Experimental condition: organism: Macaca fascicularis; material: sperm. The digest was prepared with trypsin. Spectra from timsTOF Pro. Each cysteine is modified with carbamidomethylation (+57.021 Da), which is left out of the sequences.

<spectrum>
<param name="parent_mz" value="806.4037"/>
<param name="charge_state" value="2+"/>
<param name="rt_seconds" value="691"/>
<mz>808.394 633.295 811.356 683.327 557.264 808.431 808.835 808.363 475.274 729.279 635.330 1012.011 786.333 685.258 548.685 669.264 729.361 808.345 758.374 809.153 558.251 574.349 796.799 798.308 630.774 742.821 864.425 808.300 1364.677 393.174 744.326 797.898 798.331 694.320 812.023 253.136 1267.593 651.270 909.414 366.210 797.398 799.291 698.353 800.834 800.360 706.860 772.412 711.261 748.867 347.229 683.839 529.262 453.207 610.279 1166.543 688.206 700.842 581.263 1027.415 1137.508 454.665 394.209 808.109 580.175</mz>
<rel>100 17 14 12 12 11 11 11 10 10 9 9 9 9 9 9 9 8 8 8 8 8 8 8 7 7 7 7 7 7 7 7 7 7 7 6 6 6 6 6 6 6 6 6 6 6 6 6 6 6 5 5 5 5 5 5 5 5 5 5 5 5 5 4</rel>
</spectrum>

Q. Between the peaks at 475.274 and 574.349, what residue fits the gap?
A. Observed difference: 99.075. Matching residue: valine (V). Residue mass: 99.068.

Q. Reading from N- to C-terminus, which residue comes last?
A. K, lysine.

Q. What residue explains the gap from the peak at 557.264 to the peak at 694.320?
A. Gap: 137.056 | Match: histidine (H) | Residue mass: 137.059

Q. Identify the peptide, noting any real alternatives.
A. PGPAAYHQTDVQVTK (firm)

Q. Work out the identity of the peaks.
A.
347.23,y3
366.21,a5
394.21,b5
453.21,b9-H2O++
475.27,y4
557.26,b6
574.35,y5
633.30,b12++
694.32,b7
729.36,y13++
748.87,y14-H2O++
772.41,y7-H2O
797.40,precursor-H2O++
797.90,precursor-NH3++
1137.51,b11
1364.68,b13

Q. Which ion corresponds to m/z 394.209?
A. It is b5 at m/z 394.209: the first 5 residues (PGPAA), charge 1+.

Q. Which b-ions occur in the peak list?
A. b5, b6, b7, b11, b12 and b13.

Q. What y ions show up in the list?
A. y3, y4, y5 and y13.

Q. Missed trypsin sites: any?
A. None present.